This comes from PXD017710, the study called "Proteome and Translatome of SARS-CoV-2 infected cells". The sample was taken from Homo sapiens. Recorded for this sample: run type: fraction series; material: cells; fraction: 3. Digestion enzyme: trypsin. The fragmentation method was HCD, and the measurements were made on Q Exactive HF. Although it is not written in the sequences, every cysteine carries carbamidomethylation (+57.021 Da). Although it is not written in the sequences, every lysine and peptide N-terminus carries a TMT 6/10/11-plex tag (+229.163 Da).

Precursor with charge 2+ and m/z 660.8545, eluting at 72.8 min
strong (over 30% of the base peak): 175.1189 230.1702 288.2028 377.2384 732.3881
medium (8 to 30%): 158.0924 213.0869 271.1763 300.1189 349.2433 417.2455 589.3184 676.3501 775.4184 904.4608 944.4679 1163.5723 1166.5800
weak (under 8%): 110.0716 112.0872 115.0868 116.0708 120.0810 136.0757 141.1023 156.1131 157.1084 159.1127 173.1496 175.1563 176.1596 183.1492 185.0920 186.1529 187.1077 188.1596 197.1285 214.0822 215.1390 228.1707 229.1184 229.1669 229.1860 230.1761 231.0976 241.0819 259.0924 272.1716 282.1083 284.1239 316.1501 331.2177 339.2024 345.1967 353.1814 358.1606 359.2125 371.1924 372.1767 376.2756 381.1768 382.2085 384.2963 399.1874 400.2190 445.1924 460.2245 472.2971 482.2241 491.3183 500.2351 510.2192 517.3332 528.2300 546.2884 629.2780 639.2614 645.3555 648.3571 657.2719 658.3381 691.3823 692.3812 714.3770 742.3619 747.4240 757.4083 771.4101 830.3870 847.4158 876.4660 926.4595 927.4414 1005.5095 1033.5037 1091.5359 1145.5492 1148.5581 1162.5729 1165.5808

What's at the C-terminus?
R, arginine.

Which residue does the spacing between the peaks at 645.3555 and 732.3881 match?
The residue mass of serine (S) is 87.0320, which matches the gap of 87.0326.

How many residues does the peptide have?
Length: 9 residues.

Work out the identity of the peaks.
175.1189 y1, 288.2028 y2, 417.2455 y3, 546.2884 y4, 645.3555 y5, 732.3881 y6, 847.4158 y7, 944.4679 y8, 377.2384 b1, 589.3184 b3, 676.3501 b4, 775.4184 b5, 904.4608 b6, 1033.5037 b7, 157.1084 y1-H2O, 158.0924 y1-NH3, 271.1763 y2-NH3, 400.2190 y3-NH3, 714.3770 y6-H2O, 830.3870 y7-NH3, 926.4595 y8-H2O, 927.4414 y8-NH3, 658.3381 b4-H2O, 757.4083 b5-H2O, 349.2433 a1, 648.3571 a4, 747.4240 a5, 876.4660 a6, 1005.5095 a7, 159.1127 SV-CO internal, 185.0920 PD-CO internal, 187.1077 SV internal, 213.0869 PD internal, 229.1184 VE internal, 231.0976 EE-CO internal, 241.0819 EE-H2O internal, 259.0924 EE internal, 282.1083 PDS-H2O internal, 300.1189 PDS internal, 316.1501 SVE internal, 358.1606 VEE internal, 372.1767 EEL internal, 399.1874 PDSV internal, 445.1924 SVEE internal, 528.2300 PDSVE internal, 657.2719 PDSVEE internal, 112.0872 imm R-NH3, 120.0810 imm F, 230.1702 whole tag

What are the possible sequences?
FPDSVEELR, high